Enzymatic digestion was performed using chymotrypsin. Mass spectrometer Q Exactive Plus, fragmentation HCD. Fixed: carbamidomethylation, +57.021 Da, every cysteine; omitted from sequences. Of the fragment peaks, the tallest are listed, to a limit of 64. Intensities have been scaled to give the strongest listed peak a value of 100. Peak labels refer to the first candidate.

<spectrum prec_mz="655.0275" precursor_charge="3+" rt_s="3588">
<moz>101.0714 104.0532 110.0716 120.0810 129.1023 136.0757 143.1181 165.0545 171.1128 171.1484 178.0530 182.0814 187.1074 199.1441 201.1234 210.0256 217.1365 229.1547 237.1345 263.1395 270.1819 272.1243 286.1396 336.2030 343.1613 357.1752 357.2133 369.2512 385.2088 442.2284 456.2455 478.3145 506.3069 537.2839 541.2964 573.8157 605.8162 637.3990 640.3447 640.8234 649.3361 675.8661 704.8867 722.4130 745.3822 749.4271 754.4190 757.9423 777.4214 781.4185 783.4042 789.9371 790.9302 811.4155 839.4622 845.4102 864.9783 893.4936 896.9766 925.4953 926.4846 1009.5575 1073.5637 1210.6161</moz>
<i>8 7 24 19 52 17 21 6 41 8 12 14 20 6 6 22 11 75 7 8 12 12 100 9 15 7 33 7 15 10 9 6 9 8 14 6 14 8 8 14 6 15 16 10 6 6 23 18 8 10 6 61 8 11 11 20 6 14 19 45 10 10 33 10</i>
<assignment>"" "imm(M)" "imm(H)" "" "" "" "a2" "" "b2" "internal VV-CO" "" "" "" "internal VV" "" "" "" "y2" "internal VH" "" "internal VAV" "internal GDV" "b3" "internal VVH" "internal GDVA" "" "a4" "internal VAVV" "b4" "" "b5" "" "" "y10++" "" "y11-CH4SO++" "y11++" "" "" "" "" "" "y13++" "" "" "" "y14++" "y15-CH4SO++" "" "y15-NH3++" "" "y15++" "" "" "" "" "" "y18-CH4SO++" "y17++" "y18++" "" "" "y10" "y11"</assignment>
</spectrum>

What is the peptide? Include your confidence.
LGDVAVVVHPGKKEM(ox)GTPL, probability 98%

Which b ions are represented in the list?
b2, b3, b4 and b5.

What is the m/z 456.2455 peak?
The peak at m/z 456.2455 is b5: the first 5 residues (LGDVA), charge 1+.

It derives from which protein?
Dihydropyrimidinase-related protein 5 (DPYSL5, Q9BPU6), residues 493 to 511.